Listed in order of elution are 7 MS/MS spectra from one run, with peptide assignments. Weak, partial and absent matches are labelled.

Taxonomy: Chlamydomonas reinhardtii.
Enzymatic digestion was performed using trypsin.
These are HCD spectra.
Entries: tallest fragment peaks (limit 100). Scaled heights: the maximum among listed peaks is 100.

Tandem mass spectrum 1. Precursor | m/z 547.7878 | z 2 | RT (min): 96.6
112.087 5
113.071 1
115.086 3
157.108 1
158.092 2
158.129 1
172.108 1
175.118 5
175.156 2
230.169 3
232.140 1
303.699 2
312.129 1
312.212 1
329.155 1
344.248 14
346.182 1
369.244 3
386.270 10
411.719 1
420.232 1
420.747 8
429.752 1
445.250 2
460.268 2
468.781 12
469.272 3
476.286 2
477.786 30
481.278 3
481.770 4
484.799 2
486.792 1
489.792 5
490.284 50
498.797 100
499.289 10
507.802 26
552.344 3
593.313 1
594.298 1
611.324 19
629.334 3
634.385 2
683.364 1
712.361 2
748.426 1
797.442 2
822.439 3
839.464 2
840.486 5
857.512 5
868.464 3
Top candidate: (tmt)-RPS(ph)VNGR
ID confidence: 0.99
Intensity explained: 41%
Taxon: Chlamydomonas reinhardtii
Residues the ladder does not order: P2-S3
Annotation: 175.118 y(1)+ | 232.140 y(2)+ | 346.182 y(3)+ | 445.250 y(4)+ | 386.270 b(1)+ | 157.108 y(1)-H2O+ | 158.092 y(1)-NH3+ | 329.155 y(3)-NH3+ | 611.324 y(6)-H3PO4+ | 552.344 b(3)-H3PO4+ | 498.797 p-H3PO4++ | 112.087 immonium R-NH3 | 230.169 cleaved tag

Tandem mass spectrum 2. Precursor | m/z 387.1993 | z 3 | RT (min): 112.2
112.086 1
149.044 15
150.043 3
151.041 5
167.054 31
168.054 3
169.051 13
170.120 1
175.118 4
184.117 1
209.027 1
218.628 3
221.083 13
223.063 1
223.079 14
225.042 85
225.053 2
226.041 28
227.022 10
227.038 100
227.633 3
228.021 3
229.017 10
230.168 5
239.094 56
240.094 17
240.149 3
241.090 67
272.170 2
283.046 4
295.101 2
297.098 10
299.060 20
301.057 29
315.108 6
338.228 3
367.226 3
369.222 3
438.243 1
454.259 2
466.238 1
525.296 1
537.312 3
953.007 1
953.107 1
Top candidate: (tmt)-HSAVS(ph)PPR
ID confidence: 0.90
Intensity explained: 6%
Taxon: Chlamydomonas reinhardtii
Residues the ladder does not order: V4-S5
Annotation: 175.118 y(1)+ | 272.170 y(2)+ | 369.222 y(3)+ | 367.226 b(1)+ | 184.117 b(1)++ | 454.259 b(2)+ | 227.633 b(2)++ | 525.296 b(3)+ | 438.243 y(4)-H3PO4+ | 537.312 y(5)-H3PO4+ | 218.628 b(2)-H2O++ | 112.086 immonium R-NH3 | 230.168 cleaved tag

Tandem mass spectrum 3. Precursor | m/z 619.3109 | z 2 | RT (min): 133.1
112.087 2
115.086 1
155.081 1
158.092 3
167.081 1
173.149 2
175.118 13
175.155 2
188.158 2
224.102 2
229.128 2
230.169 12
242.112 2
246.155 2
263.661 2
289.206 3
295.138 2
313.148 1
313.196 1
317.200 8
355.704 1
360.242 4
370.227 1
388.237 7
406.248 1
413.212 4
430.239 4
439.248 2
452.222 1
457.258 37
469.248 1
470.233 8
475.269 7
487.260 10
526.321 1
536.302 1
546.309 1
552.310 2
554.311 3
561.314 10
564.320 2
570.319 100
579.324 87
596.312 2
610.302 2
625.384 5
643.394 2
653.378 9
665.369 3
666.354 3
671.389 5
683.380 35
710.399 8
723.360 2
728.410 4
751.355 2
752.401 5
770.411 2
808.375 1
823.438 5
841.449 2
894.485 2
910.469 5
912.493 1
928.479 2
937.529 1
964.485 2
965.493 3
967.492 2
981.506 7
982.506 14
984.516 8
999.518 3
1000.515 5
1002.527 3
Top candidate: (tmt)-SAS(ph)PVGPSAR
ID confidence: 0.99
Intensity explained: 60%
Taxon: Chlamydomonas reinhardtii
Residues the ladder does not order: P4-V5, P7-S8
Annotation: 175.118 y(1)+ | 246.155 y(2)+ | 430.239 y(4)+ | 487.260 y(5)+ | 683.380 y(7)+ | 317.200 b(1)+ | 388.237 b(2)+ | 751.355 b(5)+ | 808.375 b(6)+ | 158.092 y(1)-NH3+ | 229.128 y(2)-NH3+ | 413.212 y(4)-NH3+ | 469.248 y(5)-H2O+ | 470.233 y(5)-NH3+ | 665.369 y(7)-H2O+ | 666.354 y(7)-NH3+ | 752.401 y(8)-H3PO4+ | 823.438 y(9)-H3PO4+ | 370.227 b(2)-H2O+ | 457.258 b(3)-H3PO4+ | 554.311 b(4)-H3PO4+ | 653.378 b(5)-H3PO4+ | 710.399 b(6)-H3PO4+ | 894.485 b(8)-H3PO4+ | 289.206 a(1)+ | 360.242 a(2)+ | 723.360 a(5)+ | 570.319 p-H3PO4++ | 610.302 p-H2O++ | 155.081 int GP | 224.102 int GPS-H2O | 242.112 int GPS | 313.148 int GPSA | 112.087 immonium R-NH3 | 230.169 cleaved tag

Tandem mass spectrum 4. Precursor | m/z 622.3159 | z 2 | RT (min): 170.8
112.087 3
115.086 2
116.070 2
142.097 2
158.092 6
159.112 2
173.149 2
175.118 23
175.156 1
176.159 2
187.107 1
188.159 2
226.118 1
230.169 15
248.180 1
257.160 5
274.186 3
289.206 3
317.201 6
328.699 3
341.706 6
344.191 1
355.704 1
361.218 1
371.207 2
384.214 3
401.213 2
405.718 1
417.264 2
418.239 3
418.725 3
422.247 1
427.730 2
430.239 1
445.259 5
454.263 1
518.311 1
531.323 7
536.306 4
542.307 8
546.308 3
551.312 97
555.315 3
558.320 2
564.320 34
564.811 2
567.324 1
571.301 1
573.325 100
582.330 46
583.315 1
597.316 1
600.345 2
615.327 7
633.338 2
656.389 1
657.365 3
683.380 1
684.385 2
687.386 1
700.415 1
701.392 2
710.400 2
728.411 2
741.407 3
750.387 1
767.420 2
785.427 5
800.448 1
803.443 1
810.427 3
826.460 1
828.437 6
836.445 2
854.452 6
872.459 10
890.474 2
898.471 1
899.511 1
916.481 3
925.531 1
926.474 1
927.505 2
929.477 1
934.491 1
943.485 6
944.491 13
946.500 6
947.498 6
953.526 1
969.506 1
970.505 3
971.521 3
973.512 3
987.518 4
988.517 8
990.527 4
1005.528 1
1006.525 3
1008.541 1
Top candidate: (tmt)-SQTS(ph)LGSVR
ID confidence: 0.98
Intensity explained: 38%
Residues the ladder does not order: none
Annotation: 175.118 y(1)+ | 274.186 y(2)+ | 361.218 y(3)+ | 418.239 y(4)+ | 531.323 y(5)+ | 317.201 b(1)+ | 445.259 b(2)+ | 546.308 b(3)+ | 158.092 y(1)-NH3+ | 257.160 y(2)-NH3+ | 344.191 y(3)-NH3+ | 401.213 y(4)-NH3+ | 600.345 y(6)-H3PO4+ | 701.392 y(7)-H3PO4+ | 615.327 b(4)-H3PO4+ | 728.411 b(5)-H3PO4+ | 785.427 b(6)-H3PO4+ | 872.459 b(7)-H3PO4+ | 289.206 a(1)+ | 417.264 a(2)+ | 518.311 a(3)+ | 573.325 p-H3PO4++ | 112.087 immonium R-NH3 | 230.169 cleaved tag

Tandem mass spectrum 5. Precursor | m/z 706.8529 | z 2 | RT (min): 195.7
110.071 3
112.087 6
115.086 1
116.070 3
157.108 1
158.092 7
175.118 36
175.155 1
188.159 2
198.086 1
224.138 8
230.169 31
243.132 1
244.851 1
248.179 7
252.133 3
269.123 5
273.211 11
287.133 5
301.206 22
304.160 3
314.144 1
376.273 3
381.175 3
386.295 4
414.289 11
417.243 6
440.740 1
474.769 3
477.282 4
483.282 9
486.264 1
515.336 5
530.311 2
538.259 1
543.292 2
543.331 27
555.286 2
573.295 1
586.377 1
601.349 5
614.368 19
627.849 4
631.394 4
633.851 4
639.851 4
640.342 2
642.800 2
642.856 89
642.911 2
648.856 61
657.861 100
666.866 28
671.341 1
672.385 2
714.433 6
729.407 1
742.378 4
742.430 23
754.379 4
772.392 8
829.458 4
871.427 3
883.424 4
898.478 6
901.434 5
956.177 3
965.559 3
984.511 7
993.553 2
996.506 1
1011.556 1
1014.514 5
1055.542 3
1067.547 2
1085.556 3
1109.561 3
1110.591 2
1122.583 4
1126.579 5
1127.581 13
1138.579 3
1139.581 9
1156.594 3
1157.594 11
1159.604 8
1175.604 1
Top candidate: (tmt)-ALEAQSS(ph)LER
ID confidence: 0.98
Intensity explained: 49%
Taxon: Chlamydomonas reinhardtii
Residues the ladder does not order: none
Annotation: 175.118 y(1)+ | 304.160 y(2)+ | 417.243 y(3)+ | 301.206 b(1)+ | 414.289 b(2)+ | 543.331 b(3)+ | 614.368 b(4)+ | 742.430 b(5)+ | 829.458 b(6)+ | 157.108 y(1)-H2O+ | 158.092 y(1)-NH3+ | 287.133 y(2)-NH3+ | 486.264 y(4)-H3PO4+ | 573.295 y(5)-H3PO4+ | 772.392 y(7)-H3PO4+ | 901.434 y(8)-H3PO4+ | 1014.514 y(9)-H3PO4+ | 898.478 b(7)-H3PO4+ | 1011.556 b(8)-H3PO4+ | 273.211 a(1)+ | 386.295 a(2)+ | 515.336 a(3)+ | 586.377 a(4)+ | 714.433 a(5)+ | 657.861 p-H3PO4++ | 243.132 int LE | 112.087 immonium R-NH3 | 230.169 cleaved tag

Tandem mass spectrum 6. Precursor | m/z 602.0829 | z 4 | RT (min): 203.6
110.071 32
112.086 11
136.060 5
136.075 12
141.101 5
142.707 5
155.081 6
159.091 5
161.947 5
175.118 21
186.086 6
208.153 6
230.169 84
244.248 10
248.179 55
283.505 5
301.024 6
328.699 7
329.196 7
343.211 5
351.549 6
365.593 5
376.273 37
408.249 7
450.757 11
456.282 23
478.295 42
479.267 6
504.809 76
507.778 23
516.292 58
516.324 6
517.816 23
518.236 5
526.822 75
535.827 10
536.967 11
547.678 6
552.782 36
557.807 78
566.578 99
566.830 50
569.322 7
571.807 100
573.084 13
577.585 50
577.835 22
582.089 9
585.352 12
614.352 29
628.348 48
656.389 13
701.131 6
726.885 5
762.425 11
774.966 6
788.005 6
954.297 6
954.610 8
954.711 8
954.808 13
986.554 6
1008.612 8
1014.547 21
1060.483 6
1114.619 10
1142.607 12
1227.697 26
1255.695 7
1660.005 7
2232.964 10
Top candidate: (tmt)-RGLESAGGGQLPPVTS(ph)GRK(tmt)
ID confidence: 0.50
Competing matches: (tmt)-RGLESAGGGQLPPVT(ph)SGRK(tmt) (0.40)
Taxon: Chlamydomonas reinhardtii
Annotation (first sequence): 376.273 y(1)+ | 343.211 b(4)++ | 450.757 b(7)++ | 479.267 b(8)++ | 1014.547 b(9)+ | 507.778 b(9)++ | 1142.607 b(10)+ | 571.807 b(10)++ | 1255.695 b(11)+ | 628.348 b(11)++ | 478.295 y(7)-H3PO4++ | 526.822 y(8)-H3PO4++ | 986.554 a(9)+ | 1227.697 a(11)+ | 577.585 p-H3PO4++++ | 186.086 int AGG | 112.086 immonium R-NH3 | 230.169 cleaved tag | 577.835 p-H3PO4++++ 13C

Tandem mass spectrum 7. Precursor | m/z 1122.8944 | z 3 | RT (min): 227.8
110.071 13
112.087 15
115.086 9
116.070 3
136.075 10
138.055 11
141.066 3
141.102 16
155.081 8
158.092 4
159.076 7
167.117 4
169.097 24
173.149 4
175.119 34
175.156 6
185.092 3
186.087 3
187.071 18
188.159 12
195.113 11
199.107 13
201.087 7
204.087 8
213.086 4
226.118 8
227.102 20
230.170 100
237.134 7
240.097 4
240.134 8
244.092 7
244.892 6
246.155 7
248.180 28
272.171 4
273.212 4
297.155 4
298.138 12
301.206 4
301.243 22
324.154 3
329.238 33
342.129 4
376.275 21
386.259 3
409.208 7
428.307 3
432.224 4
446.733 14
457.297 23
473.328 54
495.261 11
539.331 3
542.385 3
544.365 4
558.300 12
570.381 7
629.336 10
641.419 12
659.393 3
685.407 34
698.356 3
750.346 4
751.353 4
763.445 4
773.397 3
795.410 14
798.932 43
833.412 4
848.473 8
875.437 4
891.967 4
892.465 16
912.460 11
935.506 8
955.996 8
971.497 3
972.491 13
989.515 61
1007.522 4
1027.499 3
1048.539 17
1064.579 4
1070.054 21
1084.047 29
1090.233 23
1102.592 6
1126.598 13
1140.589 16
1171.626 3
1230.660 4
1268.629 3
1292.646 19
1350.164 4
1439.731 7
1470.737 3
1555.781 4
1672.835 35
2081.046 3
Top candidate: (tmt)-VQIDYSPRPPVDGEQQGALPPPS(ph)APNTAR
ID confidence: 0.99
Intensity explained: 63%
Taxon: Chlamydomonas reinhardtii
Residues the ladder does not order: P7-D12, G13-E14, Q16-G17, P20-S23, P25-T27
Annotation: 175.119 y(1)+ | 246.155 y(2)+ | 558.300 y(5)+ | 629.336 y(6)+ | 329.238 b(1)+ | 457.297 b(2)+ | 570.381 b(3)+ | 685.407 b(4)+ | 848.473 b(5)+ | 935.506 b(6)+ | 798.932 b(12)++ | 891.967 b(14)++ | 955.996 b(15)++ | 1048.539 b(17)++ | 1084.047 b(18)++ | 1140.589 b(19)++ | 158.092 y(1)-NH3+ | 698.356 y(7)-H3PO4+ | 795.410 y(8)-H3PO4+ | 892.465 y(9)-H3PO4+ | 446.733 y(9)-H3PO4++ | 989.515 y(10)-H3PO4+ | 495.261 y(10)-H3PO4++ | 1102.592 y(11)-H3PO4+ | 1230.660 y(13)-H3PO4+ | 1672.835 y(17)-H3PO4+ | 2081.046 y(21)-H3PO4+ | 1292.646 y(25)-H3PO4++ | 1350.164 y(26)-H3PO4++ | 1470.737 y(28)-H3PO4++ | 1171.626 b(8)-NH3+ | 301.243 a(1)+ | 542.385 a(3)+ | 1090.233 p-H3PO4+++ | 141.102 int AP-CO | 159.076 int GE-CO | 167.117 int PP-CO | 169.097 int AP | 185.092 int SP | 186.087 int QG | 187.071 int GE | 195.113 int PP | 409.208 int PPVD | 112.087 immonium R-NH3 | 136.075 immonium Y | 230.170 cleaved tag